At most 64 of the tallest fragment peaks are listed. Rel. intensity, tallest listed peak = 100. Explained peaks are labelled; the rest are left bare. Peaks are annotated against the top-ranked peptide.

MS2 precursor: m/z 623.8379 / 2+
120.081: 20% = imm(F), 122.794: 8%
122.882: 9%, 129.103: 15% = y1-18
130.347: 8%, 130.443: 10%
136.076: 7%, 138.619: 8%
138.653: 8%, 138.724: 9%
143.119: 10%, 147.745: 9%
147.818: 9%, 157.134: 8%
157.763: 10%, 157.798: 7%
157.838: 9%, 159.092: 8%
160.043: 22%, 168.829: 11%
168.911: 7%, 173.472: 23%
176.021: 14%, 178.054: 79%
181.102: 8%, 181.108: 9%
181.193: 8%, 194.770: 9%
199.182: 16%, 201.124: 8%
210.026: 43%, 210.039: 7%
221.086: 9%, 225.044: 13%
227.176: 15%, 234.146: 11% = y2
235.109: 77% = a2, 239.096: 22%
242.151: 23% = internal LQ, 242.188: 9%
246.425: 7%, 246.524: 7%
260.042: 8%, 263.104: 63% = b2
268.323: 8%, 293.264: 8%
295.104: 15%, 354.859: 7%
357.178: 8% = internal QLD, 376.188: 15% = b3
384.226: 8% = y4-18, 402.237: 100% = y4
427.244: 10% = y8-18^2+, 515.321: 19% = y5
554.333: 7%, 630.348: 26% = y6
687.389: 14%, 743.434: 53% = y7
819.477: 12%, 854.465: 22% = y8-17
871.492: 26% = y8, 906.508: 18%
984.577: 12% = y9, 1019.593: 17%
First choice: DFLQLDIPASK, probability 0.99
PTMs: none
Molecular formula: C57H91N13O18
Intensity explained: 46%
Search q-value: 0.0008
Organism: Kuenenia stuttgartiensis

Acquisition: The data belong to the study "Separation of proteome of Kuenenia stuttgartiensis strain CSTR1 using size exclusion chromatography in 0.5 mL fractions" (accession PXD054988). The sample derives from Candidatus Kuenenia stuttgartensis. Recorded for this sample: run type: fraction series; strain: CSTR1; material: cell extract; extract: size exclusion fraction F4 (0.5 mL); fraction: F4. Digest: trypsin. Spectra were acquired by HCD fragmentation; the instrument was Orbitrap Fusion.